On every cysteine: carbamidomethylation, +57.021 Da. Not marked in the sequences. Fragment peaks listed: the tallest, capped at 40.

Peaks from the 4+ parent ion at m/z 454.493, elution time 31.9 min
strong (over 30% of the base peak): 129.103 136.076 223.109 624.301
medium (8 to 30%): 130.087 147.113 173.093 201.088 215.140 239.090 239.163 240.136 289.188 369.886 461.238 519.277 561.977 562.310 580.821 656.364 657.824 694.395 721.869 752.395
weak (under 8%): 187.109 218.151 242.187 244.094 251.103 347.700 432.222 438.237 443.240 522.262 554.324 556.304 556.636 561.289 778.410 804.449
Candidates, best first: {"MKLKAEAYQKYGDAAK": 0.99}
Chemical formula: C81H131N21O24S; Matched intensity: 59%; Cleavages seen: 11 of 15; Taxon: Homo sapiens; Observed mass: 1813.943 Da; Order not shown by the fragments: A5-A7, Y8-Q9, G12-D13
Identified fragments:
129.10 → y1-18
130.09 → y1-17
136.08 → Y immonium
147.11 → y1
218.15 → y2
244.09 → internal GDA
289.19 → y3
432.22 → y8-17(2+)
461.24 → y5
519.28 → y14(3+)
522.26 → y9(2+)
561.98 → y15(3+)
562.31 → y15(3+)+i
624.30 → y6
657.82 → y12(2+)
721.87 → y13(2+)
752.40 → y7
778.41 → y14(2+)

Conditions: Sample source (organism): Homo sapiens. Protease used: trypsin. Fragmentation: HCD.